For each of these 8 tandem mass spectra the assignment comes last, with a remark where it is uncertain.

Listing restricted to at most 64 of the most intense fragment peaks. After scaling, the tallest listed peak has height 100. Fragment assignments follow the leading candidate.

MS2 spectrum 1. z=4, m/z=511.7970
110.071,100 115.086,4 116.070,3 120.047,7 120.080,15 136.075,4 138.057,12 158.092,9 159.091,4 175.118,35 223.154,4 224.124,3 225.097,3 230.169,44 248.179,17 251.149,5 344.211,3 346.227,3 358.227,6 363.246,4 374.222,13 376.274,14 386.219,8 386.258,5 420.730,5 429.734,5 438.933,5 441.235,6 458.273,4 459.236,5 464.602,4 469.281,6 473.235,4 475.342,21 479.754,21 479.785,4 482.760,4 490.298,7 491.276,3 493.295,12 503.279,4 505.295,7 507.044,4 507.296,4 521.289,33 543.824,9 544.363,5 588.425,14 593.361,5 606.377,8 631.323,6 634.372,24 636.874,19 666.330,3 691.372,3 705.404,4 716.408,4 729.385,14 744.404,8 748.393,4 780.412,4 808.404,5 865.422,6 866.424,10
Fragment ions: 175.118 = y1 +R, 729.385 = y7, 543.824 = y8++ +K[+229.1629], 593.361 = y9++ +V, 636.874 = y10++ +S, 705.404 = y11++ +H, 374.222 = b2 +[+229.1629]-GS, 521.289 = b3 +F, 634.372 = b4 +I, 386.219 = b5++ +H, 429.734 = b6++ +S, 438.933 = b8+++ +VK[+229.1629], 158.092 = y1-NH3, 503.279 = b3-H2O, 420.730 = b6-H2O++, 346.227 = a2, 493.295 = a3, 606.377 = a4, 507.044 = prec-H2O++++, 507.296 = prec-NH3++++, 223.154 = internal IH-CO, 225.097 = internal HS, 251.149 = internal IH, 544.363 = internal SVK[+229.1629], 110.071 = imm(H), 120.080 = imm(F), 230.169 = whole tag
Assignment: [+229.1629]-GSFIHSVK[+229.1629]PGSLAER selected as M+1
Confidence: 0.99
Could also be: none close
Explained intensity: 61%; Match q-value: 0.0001; Protein: Caspase recruitment domain-containing protein 11 (Card11, Q8CIS0); Observed mass: 2043.159 Da (M+1 peak)

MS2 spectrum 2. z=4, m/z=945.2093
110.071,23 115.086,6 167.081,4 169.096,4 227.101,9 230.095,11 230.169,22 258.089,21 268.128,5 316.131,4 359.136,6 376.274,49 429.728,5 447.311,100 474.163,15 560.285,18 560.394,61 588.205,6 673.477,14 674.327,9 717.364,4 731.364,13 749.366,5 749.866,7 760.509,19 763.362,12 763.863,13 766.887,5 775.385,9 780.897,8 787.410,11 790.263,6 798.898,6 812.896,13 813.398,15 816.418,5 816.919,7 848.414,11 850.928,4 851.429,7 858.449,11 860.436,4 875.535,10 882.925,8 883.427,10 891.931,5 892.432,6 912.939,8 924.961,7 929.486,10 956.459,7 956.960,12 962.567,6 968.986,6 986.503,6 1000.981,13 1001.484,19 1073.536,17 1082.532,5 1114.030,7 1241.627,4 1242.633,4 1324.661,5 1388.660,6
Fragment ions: 376.274 = y1 +K[+229.1629], 447.311 = y2 +A, 560.394 = y3 +I, 673.477 = y4 +L, 760.509 = y5 +S, 875.535 = y6 +D, 962.567 = y7 +S, 775.385 = y12++, 560.285 = b3 +[+229.1629]-TND, 674.327 = b5 +GG, 787.410 = b6 +L, 858.449 = b7 +A, 929.486 = b8 +A, 986.503 = b9 +G, 1073.536 = b10 +S, 1241.627 = b12 +PA, 1388.660 = b13 +M[+15.9949], 763.362 = b14++ +H, 812.896 = b15++ +V, 848.414 = b16++ +A, 891.931 = b17++ +S, 1000.981 = b19++ +FA, 1114.030 = b21++ +PE, 1324.661 = b13-CH4SO, 882.925 = b17-H2O++, 956.459 = b18-H2O++, 956.960 = b18-NH3++, 169.096 = internal PA, 227.101 = internal PE, 230.095 = internal PC[+57.0215]-CO, 258.089 = internal PC[+57.0215], 316.131 = internal PAM[+15.9949], 359.136 = internal PC[+57.0215]T, 474.163 = internal PC[+57.0215]TD, 588.205 = internal PC[+57.0215]TDN, 110.071 = imm(H), 230.169 = whole tag, 763.863 = b14++ iso1, 813.398 = b15++ iso1, 883.427 = b17-H2O++ iso1, 892.432 = b17++ iso1, 1001.484 = b19++ iso1, 1242.633 = b12 iso1
Assignment: [+229.1629]-TNDGGLAAGSPAM[+15.9949]HVASFAPEPC[+57.0215]TDNSDSLIAK[+229.1629] selected as M+2
Confidence: 0.95
Could also be: none close
Explained intensity: 83%; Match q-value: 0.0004; Protein: A-kinase anchor protein 8 (Akap8, Q9DBR0); Observed mass: 3776.808 Da (M+2 peak)

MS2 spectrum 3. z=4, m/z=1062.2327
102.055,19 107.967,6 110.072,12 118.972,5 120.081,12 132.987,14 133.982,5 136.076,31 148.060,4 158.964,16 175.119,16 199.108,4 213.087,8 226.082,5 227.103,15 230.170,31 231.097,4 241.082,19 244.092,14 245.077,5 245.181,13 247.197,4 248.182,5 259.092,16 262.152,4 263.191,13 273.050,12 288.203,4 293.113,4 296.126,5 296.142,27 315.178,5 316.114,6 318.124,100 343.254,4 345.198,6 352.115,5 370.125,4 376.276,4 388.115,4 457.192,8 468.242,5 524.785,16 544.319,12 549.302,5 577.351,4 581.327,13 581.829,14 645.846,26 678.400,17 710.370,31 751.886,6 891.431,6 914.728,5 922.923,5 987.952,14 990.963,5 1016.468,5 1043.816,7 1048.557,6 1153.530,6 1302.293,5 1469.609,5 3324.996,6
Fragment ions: 175.119 = y1 +R, 288.203 = y2 +I, 544.319 = y4 +QQ, 1016.468 = y8, 1153.530 = y9 +H, 345.198 = b1 +[+229.1629]-D, 468.242 = b6++, 1048.557 = b7 +L, 524.785 = b7++, 581.327 = b8++ +I, 645.846 = b9++ +E, 710.370 = b10++ +E, 922.923 = b13++ +M[+15.9949]YD, 1469.609 = y24-NH3++, 316.114 = internal DEA, 102.055 = imm(E), 110.072 = imm(H), 136.076 = imm(Y), 230.170 = whole tag, 581.829 = b8++ iso1
Assignment: [+229.1629]-DRAEAYLIEEM[+15.9949]YDEAIQDYEAAQEHNENDQQIR selected as M+1
Confidence: 0.85
Could also be: none close
Explained intensity: 37%; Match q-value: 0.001; Protein: DnaJ homolog subfamily C member 3 (Dnajc3, Q91YW3); Observed mass: 4244.902 Da (M+1 peak)

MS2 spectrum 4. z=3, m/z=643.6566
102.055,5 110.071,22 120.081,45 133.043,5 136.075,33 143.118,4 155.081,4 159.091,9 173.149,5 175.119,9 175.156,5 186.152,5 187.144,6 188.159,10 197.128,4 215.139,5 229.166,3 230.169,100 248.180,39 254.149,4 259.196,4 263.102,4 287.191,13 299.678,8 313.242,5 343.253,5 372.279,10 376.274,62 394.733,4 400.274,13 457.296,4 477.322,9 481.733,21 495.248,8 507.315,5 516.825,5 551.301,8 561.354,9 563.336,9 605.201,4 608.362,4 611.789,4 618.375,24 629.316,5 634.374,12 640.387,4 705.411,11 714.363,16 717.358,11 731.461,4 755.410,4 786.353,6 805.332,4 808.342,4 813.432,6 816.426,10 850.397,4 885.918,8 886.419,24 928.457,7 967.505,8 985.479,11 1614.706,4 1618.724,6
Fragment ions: no assignments
Assignment: no confident match
Observed mass: 1927.948 Da

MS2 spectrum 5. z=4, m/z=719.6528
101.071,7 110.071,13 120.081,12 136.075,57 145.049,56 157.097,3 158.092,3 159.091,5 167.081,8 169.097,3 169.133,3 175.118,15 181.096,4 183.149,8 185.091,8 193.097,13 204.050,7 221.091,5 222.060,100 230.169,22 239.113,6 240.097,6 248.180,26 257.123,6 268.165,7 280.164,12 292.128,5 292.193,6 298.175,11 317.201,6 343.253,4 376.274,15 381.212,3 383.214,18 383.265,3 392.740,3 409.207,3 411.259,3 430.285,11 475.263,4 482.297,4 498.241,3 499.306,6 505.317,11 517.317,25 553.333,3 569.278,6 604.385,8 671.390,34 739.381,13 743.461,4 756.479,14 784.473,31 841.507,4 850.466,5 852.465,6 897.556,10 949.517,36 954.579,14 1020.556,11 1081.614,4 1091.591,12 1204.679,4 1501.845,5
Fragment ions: 175.118 = y1 +R, 383.214 = y3 +AH, 498.241 = y4 +D, 569.278 = y5 +A, 739.381 = y7 +GL, 852.465 = y8 +L, 949.517 = y9 +P, 475.263 = y9++, 1020.556 = y10 +A, 1091.591 = y11 +A, 1204.679 = y12 +L, 1501.845 = y15 +PSL, 317.201 = b1 +[+229.1629]-S, 430.285 = b2 +L, 517.317 = b3 +S, 671.390 = b5 +PG, 784.473 = b6 +L, 897.556 = b7 +L, 954.579 = b8 +G, 158.092 = y1-NH3, 499.306 = b3-H2O, 756.479 = a6, 157.097 = internal SP-CO, 167.081 = internal SP-H2O, 169.097 = internal AP, 185.091 = internal SP, 193.097 = internal GY-CO, 221.091 = internal GY, 257.123 = internal QQ, 268.165 = internal PGL, 280.164 = internal LSP-H2O, 292.128 = internal YQ, 298.175 = internal LSP, 411.259 = internal PSLL, 482.297 = internal PSLLA, 553.333 = internal PSLLAA, 101.071 = imm(Q), 110.071 = imm(H), 136.075 = imm(Y), 230.169 = whole tag
Assignment: [+229.1629]-SLSPGLLGYQQPSLLAAPLGLADAHR selected as M+1
Confidence: 0.90
Could also be: none close
Explained intensity: 61%; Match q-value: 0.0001; Observed mass: 2874.582 Da (M+1 peak)

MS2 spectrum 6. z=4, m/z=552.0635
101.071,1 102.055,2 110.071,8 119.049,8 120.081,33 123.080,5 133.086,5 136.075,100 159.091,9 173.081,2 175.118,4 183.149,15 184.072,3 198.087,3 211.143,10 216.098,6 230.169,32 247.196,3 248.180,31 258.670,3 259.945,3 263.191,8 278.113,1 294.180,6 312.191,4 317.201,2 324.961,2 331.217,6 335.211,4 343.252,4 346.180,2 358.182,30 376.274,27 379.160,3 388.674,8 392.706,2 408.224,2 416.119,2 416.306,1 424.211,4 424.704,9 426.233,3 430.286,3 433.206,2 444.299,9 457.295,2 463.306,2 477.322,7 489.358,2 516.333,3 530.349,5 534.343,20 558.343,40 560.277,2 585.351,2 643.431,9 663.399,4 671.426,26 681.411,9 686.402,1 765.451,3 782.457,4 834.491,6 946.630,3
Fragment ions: 376.274 = y1 +K[+229.1629], 477.322 = y2 +T, 534.343 = y3 +G, 681.411 = y4 +F, 782.457 = y5 +T, 331.217 = b1 +[+229.1629]-T, 444.299 = b2 +I, 558.343 = b3 +N, 671.426 = b4 +L, 834.491 = b5 +Y, 516.333 = y3-H2O, 258.670 = y3-H2O++, 663.399 = y4-H2O, 416.306 = a2, 530.349 = a3, 643.431 = a4, 183.149 = internal PL-CO, 198.087 = internal TN-H2O, 211.143 = internal PL, 216.098 = internal TN, 278.113 = internal NY, 294.180 = internal PLT-H2O, 312.191 = internal PLT, 379.160 = internal TNY, 426.233 = internal PLTN, 120.081 = imm(F), 136.075 = imm(Y), 230.169 = whole tag
Assignment: [+229.1629]-TINLYPLTNYTFGTK[+229.1629] selected as M+1
Confidence: 0.98
Could also be: none close
Explained intensity: 69%; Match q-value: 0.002; Protein: Cleavage and polyadenylation specificity factor subunit 5 (Nudt21, Q9CQF3); Observed mass: 2204.225 Da (M+1 peak)

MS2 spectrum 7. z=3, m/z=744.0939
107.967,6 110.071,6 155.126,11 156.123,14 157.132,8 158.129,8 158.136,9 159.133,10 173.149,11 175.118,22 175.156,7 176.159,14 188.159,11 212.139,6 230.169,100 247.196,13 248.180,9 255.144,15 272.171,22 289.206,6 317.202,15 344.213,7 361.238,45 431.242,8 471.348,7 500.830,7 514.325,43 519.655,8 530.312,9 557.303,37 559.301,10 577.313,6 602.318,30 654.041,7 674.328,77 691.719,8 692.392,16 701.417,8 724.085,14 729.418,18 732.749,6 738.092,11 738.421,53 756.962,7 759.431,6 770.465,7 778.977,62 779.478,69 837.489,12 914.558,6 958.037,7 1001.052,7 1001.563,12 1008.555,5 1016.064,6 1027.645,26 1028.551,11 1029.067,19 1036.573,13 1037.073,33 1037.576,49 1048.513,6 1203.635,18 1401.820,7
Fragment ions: 175.118 = y1 +R, 272.171 = y2 +P, 557.303 = y5 +PST, 914.558 = y6 +K[+229.1629], 1027.645 = y7 +L, 514.325 = y7++, 778.977 = y10++ +GK[+229.1629]D, 317.202 = b1 +[+229.1629]-S, 431.242 = b2 +N, 559.301 = b3 +Q, 674.328 = b4 +N[+0.9840], 1203.635 = b7 +GK[+229.1629]D, 602.318 = b7++, 837.489 = b9++ +LK[+229.1629], 255.144 = y2-NH3, 770.465 = y10-NH3++, 289.206 = a1, 738.092 = prec-H2O+++, 738.421 = prec-NH3+++, 471.348 = internal LK[+229.1629], 530.312 = internal N[+0.9840]GK[+229.1629], 230.169 = whole tag, 779.478 = y10++ iso1
Assignment: [+229.1629]-SNQN[+0.9840]GK[+229.1629]DLK[+229.1629]PSTPR
Confidence: 0.99
Could also be: none close
Mass error: -3.9 ppm; Explained intensity: 58%; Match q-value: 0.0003; Protein: Nucleophosmin (Npm1, Q61937); Observed mass: 2229.260 Da

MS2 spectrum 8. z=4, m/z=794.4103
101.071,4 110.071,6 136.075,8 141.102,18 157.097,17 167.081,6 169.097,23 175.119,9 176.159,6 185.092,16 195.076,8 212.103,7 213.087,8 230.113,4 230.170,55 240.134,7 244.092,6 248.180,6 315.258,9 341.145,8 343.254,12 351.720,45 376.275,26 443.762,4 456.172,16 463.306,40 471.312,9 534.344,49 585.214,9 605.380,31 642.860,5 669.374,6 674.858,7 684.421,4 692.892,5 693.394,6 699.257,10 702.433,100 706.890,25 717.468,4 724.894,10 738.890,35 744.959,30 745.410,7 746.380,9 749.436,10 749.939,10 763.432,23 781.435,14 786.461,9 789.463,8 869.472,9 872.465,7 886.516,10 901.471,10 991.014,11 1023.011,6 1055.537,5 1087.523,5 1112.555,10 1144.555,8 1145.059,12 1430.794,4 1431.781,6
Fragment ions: 376.275 = y1 +K[+229.1629], 463.306 = y2 +S, 534.344 = y3 +A, 605.380 = y4 +A, 702.433 = y5 +P, 351.720 = y5++, 789.463 = y6 +S, 886.516 = y7 +P, 443.762 = y7++, 343.254 = b1 +[+229.1629]-I, 471.312 = b2 +Q, 674.858 = b7++, 738.890 = b8++ +Q, 901.471 = b11++ +IPD, 1023.011 = b13++ +QD, 1144.555 = b15++ +EN, 684.421 = y5-H2O, 669.374 = b4-CH4SO, 315.258 = a1, 141.102 = internal PA-CO, 157.097 = internal PS-CO, 167.081 = internal PS-H2O, 169.097 = internal PA, 185.092 = internal PS, 212.103 = internal NP, 213.087 = internal PD, 230.113 = internal AAS, 240.134 = internal PAA, 244.092 = internal DQ, 341.145 = internal PDQ, 456.172 = internal PDQD, 585.214 = internal PDQDE, 699.257 = internal PDQDEN, 101.071 = imm(Q), 230.170 = whole tag, 1145.059 = b15++ iso1
Assignment: [+229.1629]-IQM[+15.9949]DEEK[+229.1629]QIPDQDENPSPAASK[+229.1629] selected as M+1
Confidence: 0.98
Could also be: none close
Explained intensity: 71%; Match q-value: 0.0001; Protein: Serine/threonine-protein kinase 10 (Stk10, O55098); Observed mass: 3173.612 Da (M+1 peak)

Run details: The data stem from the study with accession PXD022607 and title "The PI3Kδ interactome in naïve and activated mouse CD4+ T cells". Species of origin: Mus musculus. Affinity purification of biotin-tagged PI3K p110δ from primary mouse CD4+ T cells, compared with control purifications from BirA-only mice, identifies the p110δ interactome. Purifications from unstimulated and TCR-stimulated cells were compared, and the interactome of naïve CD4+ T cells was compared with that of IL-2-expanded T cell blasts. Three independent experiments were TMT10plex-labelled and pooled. Sample details: material: CD4+ T cell blasts; extract: streptavidin affinity purification; mixed: p110δ-AviTag vs control pull-down, unstimulated vs TCR-stimulated. Peptides were generated by digestion with trypsin. Fragmentation by HCD; spectra measured on Q Exactive Plus.